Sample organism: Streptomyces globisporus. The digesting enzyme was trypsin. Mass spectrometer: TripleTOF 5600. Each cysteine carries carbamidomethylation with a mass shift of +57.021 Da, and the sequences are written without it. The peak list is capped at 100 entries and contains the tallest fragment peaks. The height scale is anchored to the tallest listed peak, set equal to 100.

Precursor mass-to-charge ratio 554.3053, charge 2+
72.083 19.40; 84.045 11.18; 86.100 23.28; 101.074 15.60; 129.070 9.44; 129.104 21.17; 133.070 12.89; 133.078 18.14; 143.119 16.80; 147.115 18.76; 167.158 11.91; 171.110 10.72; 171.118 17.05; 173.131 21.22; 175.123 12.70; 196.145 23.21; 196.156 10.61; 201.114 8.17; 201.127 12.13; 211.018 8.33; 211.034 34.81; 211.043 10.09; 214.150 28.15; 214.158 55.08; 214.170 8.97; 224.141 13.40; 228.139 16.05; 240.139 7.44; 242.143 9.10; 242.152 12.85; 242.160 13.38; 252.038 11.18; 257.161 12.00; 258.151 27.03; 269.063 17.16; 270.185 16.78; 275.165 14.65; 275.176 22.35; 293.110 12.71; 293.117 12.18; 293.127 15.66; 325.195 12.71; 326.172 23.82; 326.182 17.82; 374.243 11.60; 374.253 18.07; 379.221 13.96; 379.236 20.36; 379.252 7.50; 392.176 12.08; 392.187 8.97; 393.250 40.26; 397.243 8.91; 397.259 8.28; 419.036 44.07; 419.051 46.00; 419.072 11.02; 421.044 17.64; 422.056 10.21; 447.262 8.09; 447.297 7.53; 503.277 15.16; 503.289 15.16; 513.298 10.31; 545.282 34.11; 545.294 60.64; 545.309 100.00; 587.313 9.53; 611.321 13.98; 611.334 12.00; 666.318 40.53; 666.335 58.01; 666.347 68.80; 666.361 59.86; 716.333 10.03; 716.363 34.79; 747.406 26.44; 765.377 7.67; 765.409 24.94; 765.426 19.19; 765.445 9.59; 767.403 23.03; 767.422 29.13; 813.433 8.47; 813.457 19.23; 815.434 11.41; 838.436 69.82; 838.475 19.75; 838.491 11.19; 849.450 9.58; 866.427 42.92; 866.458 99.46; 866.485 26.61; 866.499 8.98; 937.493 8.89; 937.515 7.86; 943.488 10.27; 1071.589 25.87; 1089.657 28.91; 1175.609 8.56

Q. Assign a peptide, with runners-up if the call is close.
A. QLTVYEVQK, 99%

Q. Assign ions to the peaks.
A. 147.115 (y1), 275.176 (y2), 374.243 (y3), 503.277 (y4), 666.347 (y5), 765.409 (y6), 866.458 (y7), 242.152 (b2), 129.104 (y1-H2O), 257.161 (y2-H2O), 258.151 (y2-NH3), 747.406 (y6-H2O), 849.450 (y7-NH3), 224.141 (b2-H2O), 325.195 (b3-H2O), 326.172 (b3-NH3), 587.313 (b5-H2O), 716.363 (b6-H2O), 815.434 (b7-H2O), 943.488 (b8-H2O), 214.158 (a2), 545.294 (precursor-H2O++), 392.187 (internal-VYE), 72.083 (imm. V), 84.045 (imm. E-H2O)

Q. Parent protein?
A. Branched-chain amino acid ABC transporter substrate-binding protein (D3105_29850, A0A423URP7), residues 390 to 398; the same sequence is also encoded elsewhere (other genes: 1).

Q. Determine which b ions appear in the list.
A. b2.

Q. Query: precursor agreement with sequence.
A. m/z (calc) = 554.3059; error = -1.0 ppm.

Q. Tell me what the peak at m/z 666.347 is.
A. The peak at m/z 666.347 is assigned to y5, which represents the last 5 residues (YEVQK), charge 1+.